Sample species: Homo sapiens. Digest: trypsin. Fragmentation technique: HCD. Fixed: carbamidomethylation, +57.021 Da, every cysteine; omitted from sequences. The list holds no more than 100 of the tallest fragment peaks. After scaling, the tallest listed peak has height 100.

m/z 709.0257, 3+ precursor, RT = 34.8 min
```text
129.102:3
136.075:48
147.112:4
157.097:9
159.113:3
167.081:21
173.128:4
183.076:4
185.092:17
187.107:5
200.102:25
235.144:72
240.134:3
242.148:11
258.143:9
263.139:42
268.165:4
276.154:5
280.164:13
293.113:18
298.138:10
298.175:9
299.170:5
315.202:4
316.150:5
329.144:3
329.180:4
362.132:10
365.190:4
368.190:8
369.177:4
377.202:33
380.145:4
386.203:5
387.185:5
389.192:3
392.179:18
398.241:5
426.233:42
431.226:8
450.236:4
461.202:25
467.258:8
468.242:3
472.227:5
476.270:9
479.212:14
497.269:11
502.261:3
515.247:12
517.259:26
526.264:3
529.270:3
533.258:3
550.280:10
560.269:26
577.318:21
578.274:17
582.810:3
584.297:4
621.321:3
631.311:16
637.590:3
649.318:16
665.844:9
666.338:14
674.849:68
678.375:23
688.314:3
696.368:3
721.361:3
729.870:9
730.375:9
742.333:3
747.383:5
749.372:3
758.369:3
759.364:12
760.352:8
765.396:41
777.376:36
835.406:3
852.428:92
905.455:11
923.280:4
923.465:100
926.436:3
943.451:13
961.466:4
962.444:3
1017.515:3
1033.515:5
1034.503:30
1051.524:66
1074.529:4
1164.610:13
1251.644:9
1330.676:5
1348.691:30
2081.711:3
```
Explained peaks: {"y1-H2O": 129.102, "imm(Y)": 136.075, "y1": 147.112, "int(PS-CO)": 157.097, "int(SV-CO)": 159.113, "int(PS-H2O)": 167.081, "int(PS)": 185.092, "int(SV)": 187.107, "int(AQ)": 200.102, "a2": 235.144, "int(IQ)": 242.148, "y2-H2O": 258.143, "b2": 263.139, "y2": 276.154, "int(PSI-H2O)": 280.164, "int(YE)": 293.113, "int(ESV-H2O)": 298.138, "int(PSI)": 298.175, "int(VAQ)": 299.170, "int(ESV)": 316.150, "int(SIQ)": 329.180, "int(YES-H2O)": 362.132, "y3": 377.202, "int(YES)": 380.145, "int(SVAQ)": 386.203, "int(ESVA)": 387.185, "b3": 392.179, "int(QPSI)": 426.233, "b4-H2O": 461.202, "y4": 476.270, "b4": 479.212, "int(PSIQA)": 497.269, "y10-H2O^2": 517.259, "y10^2": 526.264, "b5-H2O": 560.269, "y5": 577.318, "b5": 578.274, "y11^2": 582.810, "a6": 621.321, "b6-H2O": 631.311, "b6": 649.318, "y13-H2O^2": 665.844, "y13-NH3^2": 666.338, "y13^2": 674.849, "y14-H2O^2": 729.870, "y14-H2O^2 isotope": 730.375, "y7-H2O": 747.383, "b7-H2O": 759.364, "b7-NH3": 760.352, "y7": 765.396, "b7": 777.376, "y8-NH3": 835.406, "y8": 852.428, "y9-H2O": 905.455, "y9": 923.465, "b9-H2O": 943.451, "b9": 961.466, "y10-H2O": 1033.515, "y10-NH3": 1034.503, "y10": 1051.524, "y11": 1164.610, "y12": 1251.644, "y13-H2O": 1330.676, "y13": 1348.691}
Possible identities:
- VYESVAQPSIQASSTTVTEK - almost certain
Formula: C91H149N23O35; Share of listed intensity explained: 88%; Backbone bonds with an ion: 17 of 19; Species: Homo sapiens; Neutral mass: 2124.055 Da; Stretches of unproven order: V1-Y2, S14-T15